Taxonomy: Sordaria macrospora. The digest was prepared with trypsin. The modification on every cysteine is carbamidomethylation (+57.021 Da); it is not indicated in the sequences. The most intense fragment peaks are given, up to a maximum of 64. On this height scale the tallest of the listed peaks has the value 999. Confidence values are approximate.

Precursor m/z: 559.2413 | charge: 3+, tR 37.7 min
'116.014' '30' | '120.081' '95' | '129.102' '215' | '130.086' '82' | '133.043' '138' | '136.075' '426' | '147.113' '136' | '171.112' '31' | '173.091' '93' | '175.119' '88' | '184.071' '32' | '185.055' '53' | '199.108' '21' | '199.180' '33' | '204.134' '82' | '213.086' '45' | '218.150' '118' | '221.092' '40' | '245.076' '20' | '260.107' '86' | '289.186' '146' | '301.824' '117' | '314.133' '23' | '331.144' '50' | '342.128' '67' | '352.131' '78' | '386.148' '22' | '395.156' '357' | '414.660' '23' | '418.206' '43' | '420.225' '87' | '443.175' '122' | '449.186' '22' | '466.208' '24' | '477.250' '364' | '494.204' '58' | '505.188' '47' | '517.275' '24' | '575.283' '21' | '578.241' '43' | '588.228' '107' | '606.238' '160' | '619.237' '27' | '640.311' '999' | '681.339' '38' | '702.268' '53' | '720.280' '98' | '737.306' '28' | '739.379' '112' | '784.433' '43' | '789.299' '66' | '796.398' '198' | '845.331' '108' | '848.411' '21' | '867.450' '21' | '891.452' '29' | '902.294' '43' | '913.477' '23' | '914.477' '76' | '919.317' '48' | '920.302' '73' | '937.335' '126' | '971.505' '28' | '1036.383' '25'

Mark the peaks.
147.113: y1
218.150: y2
289.186: y3
420.225: y4
477.250: y5
640.311: y6
739.379: y7
796.398: y8
199.108: b2
314.133: b3
443.175: b4
606.238: b5
720.280: b6
937.335: b8
129.102: y1-18
130.086: y1-17
588.228: b5-18
702.268: b6-18
919.317: b8-18
920.302: b8-17
171.112: a2
578.241: a5
213.086: PD internal
221.092: YG internal
245.076: DE internal
260.107: GMA internal
331.144: GMAA internal
342.128: PDE internal
352.131: YGM internal
505.188: PDEY internal
619.237: PDEYN internal
133.043: imm. C(cam)
136.075: imm. Y

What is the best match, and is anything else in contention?
TPDEYNCGVYGMAAK (99%)

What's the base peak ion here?
What appears at m/z 640.311 is y6, namely the last 6 residues (YGMAAK), charge 1+.